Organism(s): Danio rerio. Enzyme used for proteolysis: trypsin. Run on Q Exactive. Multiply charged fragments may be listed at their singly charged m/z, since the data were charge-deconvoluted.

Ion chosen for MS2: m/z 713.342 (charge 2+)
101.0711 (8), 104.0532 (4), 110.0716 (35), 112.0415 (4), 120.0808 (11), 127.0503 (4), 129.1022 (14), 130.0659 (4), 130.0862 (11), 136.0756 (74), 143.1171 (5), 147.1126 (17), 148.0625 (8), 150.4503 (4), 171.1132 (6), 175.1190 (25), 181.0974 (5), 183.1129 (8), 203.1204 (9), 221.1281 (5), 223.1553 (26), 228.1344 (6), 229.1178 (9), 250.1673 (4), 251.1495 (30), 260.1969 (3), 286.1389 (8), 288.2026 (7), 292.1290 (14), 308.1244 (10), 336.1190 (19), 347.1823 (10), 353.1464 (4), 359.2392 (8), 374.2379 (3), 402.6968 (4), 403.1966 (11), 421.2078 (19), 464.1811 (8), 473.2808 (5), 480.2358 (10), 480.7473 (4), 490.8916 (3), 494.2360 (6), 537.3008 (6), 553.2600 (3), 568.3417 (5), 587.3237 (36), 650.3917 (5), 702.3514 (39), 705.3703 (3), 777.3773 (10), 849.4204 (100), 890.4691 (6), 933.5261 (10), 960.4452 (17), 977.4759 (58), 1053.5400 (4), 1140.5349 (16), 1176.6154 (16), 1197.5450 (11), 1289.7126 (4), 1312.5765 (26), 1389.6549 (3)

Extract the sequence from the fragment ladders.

The precursor at m/z 713.342, charge 2+, has a neutral mass of 1424.669 Da.

y series, read from the C-terminus, beginning at water plus a proton (19.018):
y1 175.1190: +156.1012 = R
y2 288.2026: +113.0836 = L/I
y3 359.2392: +71.0366 = A
y4 473.2808: +114.0416 = N
y5 587.3237: +114.0429 = N
y6 702.3514: +115.0277 = D
y7 849.4204: +147.0690 = F
y8 977.4759: +128.0555 = Q
y9 1140.5349: +163.0590 = Y
y11 1312.5765: +172.0416 = a gap (could be D + G, in either order)
Spacing between the final y ion and MH+: 113.10 = L/I

The b series is read from the N-terminus and starts from a proton (1.007):
b2 229.1178: +228.1105 = a gap (could be D + L/I, or E + V, or M + P, in either order)
b3 286.1389: +57.0211 = G

Across the two ladders, b 229.1178 to the complement of y 1312.5765: 115.01 = a gap consistent with D

That gives L{115.01}GYQFDNNALR; these steps do not settle the rest. Mass does not tell L from I, so L stands for either.

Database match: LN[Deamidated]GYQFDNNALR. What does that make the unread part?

- N[Deamidated]: calculated 115.027, observed 115.01
Its calculated mass is 1424.668 Da, and the precursor gives 1424.669.

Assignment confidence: confident
Annotation:
m/z 101.0711: immonium Q
m/z 120.0808: immonium F
m/z 136.0756: immonium Y
m/z 175.1190: y1
m/z 229.1178: b2
m/z 286.1389: b3
m/z 288.2026: y2
m/z 292.1290: internal YQ
m/z 336.1190: internal N[Deamidated]GY
m/z 359.2392: y3
m/z 473.2808: y4
m/z 480.2358: y8-H2O++
m/z 587.3237: y5
m/z 702.3514: y6
m/z 849.4204: y7
m/z 960.4452: y8-NH3
m/z 977.4759: y8
m/z 1140.5349: y9
m/z 1312.5765: y11